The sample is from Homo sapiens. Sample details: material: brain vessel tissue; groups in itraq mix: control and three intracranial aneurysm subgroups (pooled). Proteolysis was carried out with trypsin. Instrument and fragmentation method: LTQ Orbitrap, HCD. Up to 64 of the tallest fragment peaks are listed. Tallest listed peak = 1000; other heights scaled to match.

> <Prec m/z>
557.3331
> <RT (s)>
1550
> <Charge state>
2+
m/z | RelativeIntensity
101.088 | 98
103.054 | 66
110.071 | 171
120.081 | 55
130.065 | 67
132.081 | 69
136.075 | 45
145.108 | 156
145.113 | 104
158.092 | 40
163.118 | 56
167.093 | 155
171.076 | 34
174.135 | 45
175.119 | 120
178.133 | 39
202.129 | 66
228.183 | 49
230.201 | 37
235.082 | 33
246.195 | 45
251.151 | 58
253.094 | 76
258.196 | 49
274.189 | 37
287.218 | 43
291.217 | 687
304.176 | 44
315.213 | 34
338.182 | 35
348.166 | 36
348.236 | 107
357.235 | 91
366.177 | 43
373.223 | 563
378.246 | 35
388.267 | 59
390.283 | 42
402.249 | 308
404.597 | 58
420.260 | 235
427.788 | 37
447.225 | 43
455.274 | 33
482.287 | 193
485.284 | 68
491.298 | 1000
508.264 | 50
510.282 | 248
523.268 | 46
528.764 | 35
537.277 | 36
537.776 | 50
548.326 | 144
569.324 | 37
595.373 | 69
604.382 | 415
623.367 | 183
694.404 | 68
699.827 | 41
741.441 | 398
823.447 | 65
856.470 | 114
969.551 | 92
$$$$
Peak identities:
  291.22 y1
  420.26 y2
  491.30 y3
  604.38 y4
  741.44 y5
  856.47 y6
  258.20 b1
  373.22 b2
  510.28 b3
  623.37 b4
  694.40 b5
  823.45 b6
  274.19 y1-NH3
  402.25 y2-H2O
  230.20 a1
  482.29 a3
  595.37 a4
  548.33 precursor-H2O²⁺
  251.15 int HL
  253.09 int DH
  366.18 int DHL
  110.07 Imm-H
Best match: (itraq4)-LDHLAEK(itraq4) [90%]
Theoretical neutral mass: 1112.6433 Da; Error: +7.4 ppm; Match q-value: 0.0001; Measured neutral mass: 1112.652 Da; Order not fixed by the main ion series: none